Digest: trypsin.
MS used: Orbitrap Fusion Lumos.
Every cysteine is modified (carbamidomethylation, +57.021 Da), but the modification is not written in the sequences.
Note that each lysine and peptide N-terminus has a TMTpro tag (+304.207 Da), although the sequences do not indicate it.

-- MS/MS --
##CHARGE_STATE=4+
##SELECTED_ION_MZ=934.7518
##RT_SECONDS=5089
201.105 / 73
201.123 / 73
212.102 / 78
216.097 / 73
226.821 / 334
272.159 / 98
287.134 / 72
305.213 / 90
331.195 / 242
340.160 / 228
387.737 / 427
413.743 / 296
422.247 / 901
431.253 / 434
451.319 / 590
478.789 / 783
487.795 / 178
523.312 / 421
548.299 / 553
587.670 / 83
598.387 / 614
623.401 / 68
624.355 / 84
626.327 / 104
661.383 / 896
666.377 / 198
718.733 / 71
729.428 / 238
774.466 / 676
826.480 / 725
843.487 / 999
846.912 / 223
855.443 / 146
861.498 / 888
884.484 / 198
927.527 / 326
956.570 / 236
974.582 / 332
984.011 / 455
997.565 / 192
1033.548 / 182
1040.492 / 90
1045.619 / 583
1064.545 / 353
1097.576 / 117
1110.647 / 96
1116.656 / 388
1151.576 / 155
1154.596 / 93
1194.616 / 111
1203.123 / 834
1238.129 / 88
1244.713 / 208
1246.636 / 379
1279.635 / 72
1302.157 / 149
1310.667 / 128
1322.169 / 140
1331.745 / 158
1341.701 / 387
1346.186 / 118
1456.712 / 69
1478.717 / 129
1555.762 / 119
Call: NELLSLAAQSPNQVTGVRPN[+0.9840]GLEDTPMFK (highly likely)
Mods: deamidation on N20
Molecular formula: C151[13C]14H269N39[15N]4O52S
Error: -0.5 ppm
Explained intensity: 67%
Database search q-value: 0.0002
Observed mass: 3734.978 Da
Peak identities:
| m/z | ion |
|---|---|
| 201.123 | int(LS) |
| 212.102 | int(PN) |
| 216.097 | int(QS) |
| 272.159 | int(SLA) |
| 287.134 | int(AQS) |
| 305.213 | whole tag |
| 340.160 | int(PNQ) |
| 413.743 | y(4)++ |
| 451.319 | y(1)+ |
| 548.299 | b(2)+ |
| 598.387 | y(2)+ |
| 661.383 | b(3)+ |
| 729.428 | y(3)+ |
| 774.466 | b(4)+ |
| 826.480 | y(4)+ |
| 843.487 | b(5)-H2O+ |
| 855.443 | y(12)++ |
| 861.498 | b(5)+ |
| 927.527 | y(5)+ |
| 956.570 | b(6)-H2O+ |
| 974.582 | b(6)+ |
| 984.011 | y(15)++ |
| 1033.548 | y(16)++ |
| 1045.619 | b(7)+ |
| 1097.576 | y(17)++ |
| 1116.656 | b(8)+ |
| 1154.596 | y(18)++ |
| 1194.616 | y(19)-NH3++ |
| 1203.123 | y(19)++ |
| 1238.129 | y(20)-NH3++ |
| 1244.713 | b(9)+ |
| 1246.636 | y(20)++ |
| 1302.157 | y(21)-NH3++ |
| 1310.667 | y(21)++ |
| 1331.745 | b(10)+ |
| 1341.701 | y(9)+ |
| 1346.186 | y(22)++ |